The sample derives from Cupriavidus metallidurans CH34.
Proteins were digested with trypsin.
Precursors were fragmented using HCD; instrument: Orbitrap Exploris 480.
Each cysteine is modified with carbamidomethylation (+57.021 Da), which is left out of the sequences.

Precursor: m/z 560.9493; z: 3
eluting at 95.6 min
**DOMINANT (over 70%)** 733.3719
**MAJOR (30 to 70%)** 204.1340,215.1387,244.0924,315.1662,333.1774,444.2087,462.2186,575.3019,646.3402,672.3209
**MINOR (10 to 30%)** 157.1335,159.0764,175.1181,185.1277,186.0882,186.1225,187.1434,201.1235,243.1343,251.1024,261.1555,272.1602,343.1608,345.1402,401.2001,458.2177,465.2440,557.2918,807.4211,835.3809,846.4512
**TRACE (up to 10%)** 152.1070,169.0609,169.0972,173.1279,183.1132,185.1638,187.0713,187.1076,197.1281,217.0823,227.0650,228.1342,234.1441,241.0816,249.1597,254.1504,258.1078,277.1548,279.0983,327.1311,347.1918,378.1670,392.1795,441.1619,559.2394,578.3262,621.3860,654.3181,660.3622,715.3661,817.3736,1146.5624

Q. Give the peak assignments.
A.
733.3719,y7
204.1340,y2
575.3019,y5
462.2186,y4
215.1387,b2
444.2087,y4-H2O
333.1774,y3
244.0924,DQ internal
672.3209,b6
315.1662,y3-H2O
646.3402,y6
835.3809,b7
157.1335,AI-CO internal
187.1434,a2
243.1343,IE internal
345.1402,TDQ internal
272.1602,LSA internal
343.1608,DQV internal
159.0764,SA internal
185.1277,AI internal
186.1225,y2-H2O
557.2918,b5
401.2001,SAIE internal
201.1235,LS internal
846.4512,y8
251.1024,DY-CO internal
183.1132,LS-H2O internal
279.0983,DY internal
249.1597,YL-CO internal
217.0823,TD internal
254.1504,LSA-H2O internal
817.3736,b7-H2O
197.1281,b2-H2O
378.1670,VDY internal
715.3661,y7-H2O
169.0609,EG-H2O internal
173.1279,LS-CO internal
228.1342,QV internal
392.1795,DYL internal
187.1076,y2-NH3
277.1548,YL internal
187.0713,EG internal
327.1311,TDQ-H2O internal

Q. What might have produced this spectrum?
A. LTDQVDYLSAIEEGK (99%)

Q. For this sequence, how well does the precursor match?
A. The computed m/z is 560.9491; the error is therefore +0.4 ppm.

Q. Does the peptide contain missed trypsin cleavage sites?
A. No, none.